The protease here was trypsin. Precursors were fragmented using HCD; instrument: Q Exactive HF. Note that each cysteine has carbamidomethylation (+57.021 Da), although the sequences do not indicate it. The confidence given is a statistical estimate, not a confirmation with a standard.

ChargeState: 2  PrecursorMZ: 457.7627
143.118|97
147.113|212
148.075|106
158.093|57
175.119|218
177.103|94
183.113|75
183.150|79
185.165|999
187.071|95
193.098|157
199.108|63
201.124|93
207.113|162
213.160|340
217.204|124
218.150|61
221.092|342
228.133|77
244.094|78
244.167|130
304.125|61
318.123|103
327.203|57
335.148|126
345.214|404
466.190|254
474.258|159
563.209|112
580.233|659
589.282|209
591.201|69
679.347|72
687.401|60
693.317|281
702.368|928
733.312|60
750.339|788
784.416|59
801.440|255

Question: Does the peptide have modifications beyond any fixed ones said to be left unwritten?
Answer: The answer is no.

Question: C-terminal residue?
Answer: K, that is, lysine.

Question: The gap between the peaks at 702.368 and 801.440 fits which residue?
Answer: The step is 99.072; valine (V) has residue mass 99.068 and matches it.

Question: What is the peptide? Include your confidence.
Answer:
#1 LVIDEPTK (prob. 99%)

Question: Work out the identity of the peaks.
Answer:
y1 147.113
a2 185.165
internal PT 199.108
b2 213.160
y3-H2O 327.203
y3 345.214
y4 474.258
y5 589.282
y6 702.368
y7-NH3 784.416
y7 801.440
Probable co-eluting peptide: YGLNMCR [z=2] - y1 175.119, b2 221.092, y2 335.148, y3 466.190, y4 580.233, y5 693.317, y6 750.339